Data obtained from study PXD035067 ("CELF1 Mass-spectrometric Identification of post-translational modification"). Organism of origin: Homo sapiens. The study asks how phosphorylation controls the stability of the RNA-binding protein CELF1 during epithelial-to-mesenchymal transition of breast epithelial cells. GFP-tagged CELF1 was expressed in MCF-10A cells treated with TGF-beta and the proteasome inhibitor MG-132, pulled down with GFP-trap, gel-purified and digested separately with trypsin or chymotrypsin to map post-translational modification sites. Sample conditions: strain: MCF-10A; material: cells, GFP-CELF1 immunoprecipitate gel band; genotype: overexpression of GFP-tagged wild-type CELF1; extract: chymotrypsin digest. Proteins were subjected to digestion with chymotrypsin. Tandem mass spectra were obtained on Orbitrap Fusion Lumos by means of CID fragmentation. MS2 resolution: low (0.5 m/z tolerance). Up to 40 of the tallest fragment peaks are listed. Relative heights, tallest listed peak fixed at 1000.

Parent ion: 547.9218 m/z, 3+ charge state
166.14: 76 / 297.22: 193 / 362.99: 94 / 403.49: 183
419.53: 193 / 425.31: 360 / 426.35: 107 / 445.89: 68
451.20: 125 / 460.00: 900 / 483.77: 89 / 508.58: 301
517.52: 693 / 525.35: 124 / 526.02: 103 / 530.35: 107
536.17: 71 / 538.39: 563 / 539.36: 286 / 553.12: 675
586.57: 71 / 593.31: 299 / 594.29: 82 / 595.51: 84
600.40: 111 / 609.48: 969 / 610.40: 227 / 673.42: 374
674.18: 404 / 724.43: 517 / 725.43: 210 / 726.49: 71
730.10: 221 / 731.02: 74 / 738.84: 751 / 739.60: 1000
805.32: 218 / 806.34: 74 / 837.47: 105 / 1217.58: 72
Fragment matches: 166.14 = y1 +F | 297.22 = y2 +M | 425.31 = y3 +K | 538.39 = y4 +I | 724.43 = y6 +DA | 362.99 = y6^2+ | 837.47 = y7 +L | 419.53 = y7^2+ | 525.35 = y9^2+ +PD | 593.31 = b5 | 805.32 = b7 +PD | 403.49 = b7^2+ | 460.00 = b8^2+ +L | 517.52 = b9^2+ +D | 553.12 = b10^2+ +A | 1217.58 = b11 +I | 673.42 = b12^2+ +K | 738.84 = b13^2+ +M | 600.40 = b11-H2O^2+ | 730.10 = b13-H2O^2+ | 609.48 = y5 or b11^2+ | 426.35 = y3 iso1 | 594.29 = b5 iso1 | 725.43 = y6 iso1 | 806.34 = b7 iso1
First choice: DHPDQPDLDAIKMF (secure)
Explained intensity: 73%; Bonds covered: 8 of 13; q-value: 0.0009; Protein: CUGBP Elav-like family member 1 (CELF1, Q92879); Neutral mass: 1640.744 Da